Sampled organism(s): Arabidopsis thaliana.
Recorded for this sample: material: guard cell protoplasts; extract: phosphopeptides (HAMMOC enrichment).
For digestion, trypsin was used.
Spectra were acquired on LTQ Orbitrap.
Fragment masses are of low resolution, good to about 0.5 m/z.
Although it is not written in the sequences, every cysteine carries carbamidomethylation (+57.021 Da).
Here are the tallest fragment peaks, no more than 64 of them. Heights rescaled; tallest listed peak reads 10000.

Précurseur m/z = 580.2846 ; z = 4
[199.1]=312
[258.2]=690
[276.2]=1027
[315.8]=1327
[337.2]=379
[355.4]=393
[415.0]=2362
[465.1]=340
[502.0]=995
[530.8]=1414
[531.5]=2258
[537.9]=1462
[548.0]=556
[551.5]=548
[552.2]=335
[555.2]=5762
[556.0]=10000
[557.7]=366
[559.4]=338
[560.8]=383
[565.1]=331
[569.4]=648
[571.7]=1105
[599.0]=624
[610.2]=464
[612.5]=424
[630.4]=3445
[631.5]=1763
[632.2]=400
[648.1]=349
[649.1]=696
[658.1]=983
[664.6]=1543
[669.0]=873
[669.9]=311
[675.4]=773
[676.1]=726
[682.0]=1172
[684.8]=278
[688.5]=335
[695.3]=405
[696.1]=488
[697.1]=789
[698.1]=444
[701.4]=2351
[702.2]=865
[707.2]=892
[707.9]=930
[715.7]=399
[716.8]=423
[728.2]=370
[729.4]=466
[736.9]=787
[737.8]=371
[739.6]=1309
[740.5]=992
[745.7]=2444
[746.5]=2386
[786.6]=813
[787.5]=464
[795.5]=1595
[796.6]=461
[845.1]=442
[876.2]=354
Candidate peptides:
* TPEVNS[Phospho]PAKEEIDVVPKEEK, 0.90
* T[Phospho]PEVNSPAKEEIDVVPKEEK, 0.10
Elemental formula: C97H161N24O39P
Calculated monoisotopic mass: 2317.1090 Da
Share of listed intensity explained: 46%
Cleavages seen: 9 of 19
Residues the ladder does not order: T1-P2, V4-S6, P7-K9, E10-I12, P16-E18, E19-K20
Assignments (best match): [(199.1, "b2"), (276.2, "y2"), (315.8, "y5^2"), (415.0, "y7^2"), (537.9, "y14^3"), (556.0, "prec-H3PO4^4"), (610.2, "b6-H3PO4"), (630.4, "y5"), (631.5, "y5 iso1"), (658.1, "y11^2"), (664.6, "y17^3"), (682.0, "b18^3"), (688.5, "b12^2"), (697.1, "b13-H3PO4^2"), (729.4, "y6"), (745.7, "b13^2"), (786.6, "b14-H2O^2"), (795.5, "b14^2")]